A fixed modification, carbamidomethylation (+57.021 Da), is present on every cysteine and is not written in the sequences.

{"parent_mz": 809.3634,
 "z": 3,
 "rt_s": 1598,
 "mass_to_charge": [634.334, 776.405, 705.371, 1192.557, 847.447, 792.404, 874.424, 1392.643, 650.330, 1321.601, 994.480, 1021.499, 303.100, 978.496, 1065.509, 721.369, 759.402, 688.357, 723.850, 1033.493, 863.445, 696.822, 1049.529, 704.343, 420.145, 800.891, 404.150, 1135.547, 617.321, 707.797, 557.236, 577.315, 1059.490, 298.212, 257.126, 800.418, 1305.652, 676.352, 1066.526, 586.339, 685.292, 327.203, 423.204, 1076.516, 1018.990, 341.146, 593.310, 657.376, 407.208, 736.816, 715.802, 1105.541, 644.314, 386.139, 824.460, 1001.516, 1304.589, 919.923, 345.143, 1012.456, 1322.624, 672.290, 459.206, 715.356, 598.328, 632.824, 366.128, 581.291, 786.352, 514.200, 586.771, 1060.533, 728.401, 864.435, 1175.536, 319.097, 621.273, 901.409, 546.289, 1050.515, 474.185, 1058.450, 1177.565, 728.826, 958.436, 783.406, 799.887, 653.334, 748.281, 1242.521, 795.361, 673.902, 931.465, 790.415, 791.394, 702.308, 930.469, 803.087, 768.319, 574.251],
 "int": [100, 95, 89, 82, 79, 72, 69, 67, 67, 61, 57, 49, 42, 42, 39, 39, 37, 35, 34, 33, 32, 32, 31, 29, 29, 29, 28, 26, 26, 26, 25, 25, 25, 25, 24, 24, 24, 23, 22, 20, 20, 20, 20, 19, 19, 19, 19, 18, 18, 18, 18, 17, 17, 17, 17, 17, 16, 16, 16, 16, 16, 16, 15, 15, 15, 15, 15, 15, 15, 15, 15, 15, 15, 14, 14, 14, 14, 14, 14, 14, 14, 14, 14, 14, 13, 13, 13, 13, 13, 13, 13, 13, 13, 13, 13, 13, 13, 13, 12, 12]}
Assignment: [+42.0106]-METQDTQTQQQAMAAAGGITM[+15.9949]R [75%]; else [+42.0106]-METQDTQTQQQAM[+15.9949]AAAGGITMR [25%]
The fragments leave the site open.
Organism: Myxococcus xanthus
Annotation, taking the likeliest candidate: y8+ = 792.404, y6+ = 650.330, y10+ = 994.480, b2+ = 303.100, y11+ = 1065.509, y7+ = 721.369, y9+ = 863.445, y7-NH3+ = 704.343, b3+ = 404.150, y3+ = 423.204, y5+ = 593.310, b3-H2O+ = 386.139, y11-CH4SO+ = 1001.516, b4-H2O+ = 514.200, y8-CH4SO+ = 728.401, b6+ = 748.281

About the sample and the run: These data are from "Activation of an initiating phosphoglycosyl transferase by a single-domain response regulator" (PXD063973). Organism: Myxococcus xanthus DK 1622. The proteins had been digested by trypsin. Note that the data were acquired on Orbitrap Exploris 480 with HCD fragmentation.